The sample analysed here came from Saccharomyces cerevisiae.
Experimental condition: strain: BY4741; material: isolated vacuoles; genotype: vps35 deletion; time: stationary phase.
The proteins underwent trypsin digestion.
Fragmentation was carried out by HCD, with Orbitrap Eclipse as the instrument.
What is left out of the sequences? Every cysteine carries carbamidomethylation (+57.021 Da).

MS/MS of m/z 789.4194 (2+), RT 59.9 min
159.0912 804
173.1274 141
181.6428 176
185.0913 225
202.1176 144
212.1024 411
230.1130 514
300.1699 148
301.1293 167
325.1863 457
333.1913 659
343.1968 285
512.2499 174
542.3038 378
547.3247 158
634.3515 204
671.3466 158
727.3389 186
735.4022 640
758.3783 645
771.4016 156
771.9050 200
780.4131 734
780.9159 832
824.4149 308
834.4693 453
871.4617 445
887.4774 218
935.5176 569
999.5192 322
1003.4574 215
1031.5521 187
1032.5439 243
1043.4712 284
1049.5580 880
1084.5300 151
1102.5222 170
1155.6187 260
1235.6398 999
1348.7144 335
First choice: QTIWNTVTSTIWK (0.99)
Modifications: none
Share of listed intensity explained: 68%
Assigned peaks: 159.0912 is imm. W; 202.1176 is a(2); 212.1024 is b(2)-18; 230.1130 is b(2); 300.1699 is IW internal; 301.1293 is WN internal; 325.1863 is b(3)-18; 333.1913 is y(2); 343.1968 is b(3); 512.2499 is b(4)-17; 547.3247 is y(4); 634.3515 is y(5); 727.3389 is b(6)-17; 735.4022 is y(6); 780.4131 is precursor-18^2; 780.9159 is precursor-18^2 13C; 834.4693 is y(7); 935.5176 is y(8); 1031.5521 is y(9)-18; 1049.5580 is y(9); 1235.6398 is y(10); 1348.7144 is y(11)